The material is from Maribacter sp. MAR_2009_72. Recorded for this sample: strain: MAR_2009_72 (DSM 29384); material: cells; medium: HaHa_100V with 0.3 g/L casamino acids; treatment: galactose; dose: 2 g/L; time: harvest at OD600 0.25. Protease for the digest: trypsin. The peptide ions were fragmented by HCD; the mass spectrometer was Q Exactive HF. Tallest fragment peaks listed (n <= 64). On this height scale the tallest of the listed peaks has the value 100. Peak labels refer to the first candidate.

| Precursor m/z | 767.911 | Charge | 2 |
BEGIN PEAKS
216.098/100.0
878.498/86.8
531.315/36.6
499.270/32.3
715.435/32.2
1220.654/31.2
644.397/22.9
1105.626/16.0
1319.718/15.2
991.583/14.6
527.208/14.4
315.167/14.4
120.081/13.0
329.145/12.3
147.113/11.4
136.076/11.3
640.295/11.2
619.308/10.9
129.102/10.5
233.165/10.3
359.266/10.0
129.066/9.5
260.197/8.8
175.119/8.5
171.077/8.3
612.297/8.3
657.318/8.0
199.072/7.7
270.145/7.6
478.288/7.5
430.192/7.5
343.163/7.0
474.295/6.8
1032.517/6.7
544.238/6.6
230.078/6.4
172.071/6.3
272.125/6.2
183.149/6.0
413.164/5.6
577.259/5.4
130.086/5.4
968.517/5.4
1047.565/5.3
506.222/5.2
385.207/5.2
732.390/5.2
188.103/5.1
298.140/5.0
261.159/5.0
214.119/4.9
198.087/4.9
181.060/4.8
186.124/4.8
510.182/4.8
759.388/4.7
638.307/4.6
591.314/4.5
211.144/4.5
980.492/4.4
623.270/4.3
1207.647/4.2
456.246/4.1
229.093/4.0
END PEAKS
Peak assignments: y1 at 147.113, y2 at 260.197, y3 at 359.266, y4 at 474.295, y5 at 531.315, y6 at 644.397, y7 at 715.435, y8 at 878.498, y9 at 991.583, y10 at 1105.626, y11 at 1220.654, y12 at 1319.718, b2 at 216.098, b3 at 315.167, b4 at 430.192, b5 at 544.238, b6 at 657.318, y1-H2O at 129.102, y1-NH3 at 130.086, b2-H2O at 198.087, b2-NH3 at 199.072, b3-NH3 at 298.140, b4-NH3 at 413.164, b5-NH3 at 527.208, b6-NH3 at 640.295, a2 at 188.103, internal NV-CO at 186.124, internal NV at 214.119, internal DN at 230.078, internal GDV at 272.125, internal NVD at 329.145, internal DNI at 343.163, internal IGDV at 385.207, internal DNIY at 506.222, imm. Y at 136.076
Candidate sequences:
1. TNVDNIYAIGDVIK | 0.99
Elemental formula: C68H111N17O23; Matched intensity: 73%; Measured neutral mass: 1533.807 Da